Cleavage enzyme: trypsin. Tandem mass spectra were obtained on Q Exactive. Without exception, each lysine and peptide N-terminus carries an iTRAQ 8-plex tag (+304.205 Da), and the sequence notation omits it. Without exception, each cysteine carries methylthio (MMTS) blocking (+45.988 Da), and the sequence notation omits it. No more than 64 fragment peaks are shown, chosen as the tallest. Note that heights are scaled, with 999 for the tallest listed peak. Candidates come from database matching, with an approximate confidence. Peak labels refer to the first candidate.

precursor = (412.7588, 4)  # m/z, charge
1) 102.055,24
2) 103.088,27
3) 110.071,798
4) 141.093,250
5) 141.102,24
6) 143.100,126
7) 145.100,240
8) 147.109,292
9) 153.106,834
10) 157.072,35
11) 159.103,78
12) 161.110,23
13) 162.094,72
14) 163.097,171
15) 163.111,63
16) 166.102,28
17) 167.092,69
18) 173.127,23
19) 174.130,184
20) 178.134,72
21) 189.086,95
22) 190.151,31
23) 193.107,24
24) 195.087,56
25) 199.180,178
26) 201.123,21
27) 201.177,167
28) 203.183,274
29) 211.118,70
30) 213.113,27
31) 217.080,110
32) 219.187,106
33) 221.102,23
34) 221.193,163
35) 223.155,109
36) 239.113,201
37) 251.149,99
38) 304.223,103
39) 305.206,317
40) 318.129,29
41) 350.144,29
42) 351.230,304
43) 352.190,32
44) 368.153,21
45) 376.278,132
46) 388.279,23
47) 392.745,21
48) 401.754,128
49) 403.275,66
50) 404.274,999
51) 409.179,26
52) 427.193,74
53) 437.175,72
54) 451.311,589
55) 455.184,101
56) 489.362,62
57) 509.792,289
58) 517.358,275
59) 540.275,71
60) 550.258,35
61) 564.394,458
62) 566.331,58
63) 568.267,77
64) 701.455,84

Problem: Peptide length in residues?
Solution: Its length is 9 residues.

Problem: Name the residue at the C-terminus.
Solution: K = lysine.

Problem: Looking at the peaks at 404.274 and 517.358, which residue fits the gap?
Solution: The residue matching the gap of 113.084 is leucine or isoleucine (L/I), residue mass 113.084.

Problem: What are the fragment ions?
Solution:
| m/z | ion |
|---|---|
| 102.055 | immonium E |
| 110.071 | immonium H |
| 189.086 | SE-CO internal |
| 211.118 | TH-CO internal |
| 217.080 | SE internal |
| 221.102 | TH-H2O internal |
| 223.155 | HL-CO internal |
| 239.113 | TH internal |
| 251.149 | HL internal |
| 305.206 | intact tag |
| 350.144 | ETH-H2O internal |
| 351.230 | y3++ |
| 368.153 | ETH internal |
| 376.278 | a1 |
| 392.745 | y4-H2O++ |
| 401.754 | y4++ |
| 404.274 | b1 |
| 451.311 | y1 |
| 455.184 | SETH internal |
| 489.362 | a2 |
| 509.792 | y6++ |
| 517.358 | b2 |
| 564.394 | y2 |
| 566.331 | y7++ |
| 701.455 | y3 |

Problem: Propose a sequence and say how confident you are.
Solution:
1) VLISETHLK (confidence 0.99)

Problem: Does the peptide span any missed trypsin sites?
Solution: None.

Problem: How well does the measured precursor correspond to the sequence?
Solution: Expected m/z 412.7618; deviation -7.3 ppm.